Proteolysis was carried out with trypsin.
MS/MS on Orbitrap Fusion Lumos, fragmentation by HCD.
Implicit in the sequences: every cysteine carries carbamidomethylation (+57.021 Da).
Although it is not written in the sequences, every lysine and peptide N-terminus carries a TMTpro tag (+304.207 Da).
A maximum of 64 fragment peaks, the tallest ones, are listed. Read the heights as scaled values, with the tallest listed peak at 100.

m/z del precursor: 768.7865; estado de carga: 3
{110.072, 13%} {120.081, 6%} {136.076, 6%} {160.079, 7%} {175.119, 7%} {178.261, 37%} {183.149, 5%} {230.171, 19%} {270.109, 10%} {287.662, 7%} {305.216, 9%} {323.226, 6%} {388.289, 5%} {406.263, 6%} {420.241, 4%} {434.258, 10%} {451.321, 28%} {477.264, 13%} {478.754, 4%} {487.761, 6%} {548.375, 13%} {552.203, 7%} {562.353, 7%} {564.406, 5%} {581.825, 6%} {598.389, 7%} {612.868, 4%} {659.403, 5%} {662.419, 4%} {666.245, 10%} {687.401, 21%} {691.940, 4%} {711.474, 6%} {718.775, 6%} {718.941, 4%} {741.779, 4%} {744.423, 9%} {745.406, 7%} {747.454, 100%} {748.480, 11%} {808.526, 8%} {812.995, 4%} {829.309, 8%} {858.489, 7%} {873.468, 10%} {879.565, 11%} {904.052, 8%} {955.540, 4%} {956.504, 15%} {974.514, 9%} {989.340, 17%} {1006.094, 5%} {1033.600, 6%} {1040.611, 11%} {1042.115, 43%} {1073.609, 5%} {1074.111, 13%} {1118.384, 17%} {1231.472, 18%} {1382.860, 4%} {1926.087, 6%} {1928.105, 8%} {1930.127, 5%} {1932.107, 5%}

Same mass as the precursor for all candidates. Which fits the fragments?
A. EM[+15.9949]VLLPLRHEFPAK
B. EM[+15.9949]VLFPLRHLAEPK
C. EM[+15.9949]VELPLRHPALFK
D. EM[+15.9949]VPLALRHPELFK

EM[+15.9949]VELPLRHPALFK, listed as C. Ion types: b and y; matched: 3 for A, 4 for B, 9 for C and 5 for D.

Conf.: very strong
Marked peaks: 451.32: y1+, 598.39: y2+, 711.47: y3+, 879.57: y5+, 1382.86: y9+, 691.94: y9++, 748.48: y10++, 813.00: y11++, 434.26: b1+, 745.41: b4-CH4SO+, 858.49: b5-CH4SO+, 955.54: b6-CH4SO+, 406.26: a1+, 747.45: p-CH4SO+++, 110.07: imm. H, 120.08: imm. F, 305.22: whole tag